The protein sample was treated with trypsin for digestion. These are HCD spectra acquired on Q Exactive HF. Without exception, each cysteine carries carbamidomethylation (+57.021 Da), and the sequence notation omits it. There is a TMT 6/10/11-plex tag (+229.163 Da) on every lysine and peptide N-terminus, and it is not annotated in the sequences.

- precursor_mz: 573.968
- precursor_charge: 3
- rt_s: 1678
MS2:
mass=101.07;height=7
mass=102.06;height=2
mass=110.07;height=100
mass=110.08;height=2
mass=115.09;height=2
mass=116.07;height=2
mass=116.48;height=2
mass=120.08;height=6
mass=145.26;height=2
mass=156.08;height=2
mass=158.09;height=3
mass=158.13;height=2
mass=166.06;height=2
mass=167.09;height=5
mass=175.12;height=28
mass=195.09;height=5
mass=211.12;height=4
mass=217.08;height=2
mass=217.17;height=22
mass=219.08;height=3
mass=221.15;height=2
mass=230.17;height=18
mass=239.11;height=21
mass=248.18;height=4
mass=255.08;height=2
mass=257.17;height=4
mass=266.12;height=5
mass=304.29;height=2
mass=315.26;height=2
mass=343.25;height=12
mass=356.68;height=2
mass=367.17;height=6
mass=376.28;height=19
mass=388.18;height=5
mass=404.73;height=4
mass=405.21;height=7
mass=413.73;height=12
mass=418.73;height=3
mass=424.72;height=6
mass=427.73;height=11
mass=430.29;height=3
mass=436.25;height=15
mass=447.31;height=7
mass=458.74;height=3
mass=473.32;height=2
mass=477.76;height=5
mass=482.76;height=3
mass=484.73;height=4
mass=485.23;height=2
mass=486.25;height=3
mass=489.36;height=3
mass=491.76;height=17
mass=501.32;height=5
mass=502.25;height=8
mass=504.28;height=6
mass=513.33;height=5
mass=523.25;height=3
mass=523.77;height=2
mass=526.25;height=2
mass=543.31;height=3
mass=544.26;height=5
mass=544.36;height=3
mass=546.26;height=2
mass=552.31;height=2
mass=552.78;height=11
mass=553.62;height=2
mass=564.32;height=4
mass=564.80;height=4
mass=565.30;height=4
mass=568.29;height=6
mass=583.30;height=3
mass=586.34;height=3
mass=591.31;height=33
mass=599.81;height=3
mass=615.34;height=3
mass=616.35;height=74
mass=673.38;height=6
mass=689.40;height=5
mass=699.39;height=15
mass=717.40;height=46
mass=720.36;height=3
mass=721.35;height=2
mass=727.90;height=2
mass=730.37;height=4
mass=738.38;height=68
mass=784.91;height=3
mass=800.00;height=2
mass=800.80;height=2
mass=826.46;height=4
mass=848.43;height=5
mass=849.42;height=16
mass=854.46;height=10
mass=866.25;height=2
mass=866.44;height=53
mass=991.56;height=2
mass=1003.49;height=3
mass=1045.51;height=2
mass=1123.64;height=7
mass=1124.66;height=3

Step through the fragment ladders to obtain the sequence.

A precursor at m/z 573.968 with charge 3+ means a neutral mass of 1718.882 Da.

We read the y series from the C-terminus, starting from water plus a proton (19.018):
y1 175.12: +156.10 = R
y3 405.21: +230.09 = maybe E + T, or M + V; order not shown
y4 504.28: +99.07 = V
y5 591.31: +87.03 = S
y6 738.38: +147.07 = F
y7 866.44: +128.06 = Q
y8 1003.49: +137.05 = H
Going from the last y ion to the whole peptide (MH+): 716.40 = an open gap

With a proton (1.007) as the starting point, the b ladder from the N-terminus reads:
b1 343.25: +342.24 = L/I with the terminal +229.16
b2 430.29: +87.04 = S
b3 501.32: +71.03 = A
b4 616.35: +115.03 = D
b5 717.40: +101.05 = T
b6 854.46: +137.06 = H

Combined: LSADTHQFSV<230.09>R. These steps give only the mass of each gap. L = Leu or Ile.

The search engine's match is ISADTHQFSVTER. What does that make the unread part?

- TE: calculated 230.090, observed 230.09
Calculated mass 1718.879 Da; observed 1718.882 Da.

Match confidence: 0.99
Peak identities:
- 101.07: imm Q
- 102.06: imm E
- 110.07: imm H
- 120.08: imm F
- 158.09: y1-17
- 175.12: y1
- 211.12: internal-TH-28
- 217.08: internal-DT
- 230.17: intact tag
- 239.11: internal-TH
- 266.12: internal-HQ
- 315.26: a1
- 343.25: b1
- 367.17: internal-THQ
- 388.18: y3-17
- 405.21: y3
- 418.73: b6-18^2+
- 424.72: y7-18^2+
- 427.73: b6^2+
- 430.29: b2
- 473.32: a3
- 482.76: b7-18^2+
- 491.76: b7^2+
- 501.32: b3
- 502.25: y8^2+
- 504.28: y4
- 544.26: y9-17^2+
- 552.78: y9^2+
- 565.30: b8^2+
- 568.29: p-17^3+
- 591.31: y5
- 599.81: b9-18^2+
- 616.35: b4
- 699.39: b5-18
- 717.40: b5
- 720.36: y6-18
- 721.35: y6-17
- 738.38: y6
- 826.46: a6
- 848.43: y7-18
- 849.42: y7-17
- 854.46: b6
- 866.44: y7
- 1003.49: y8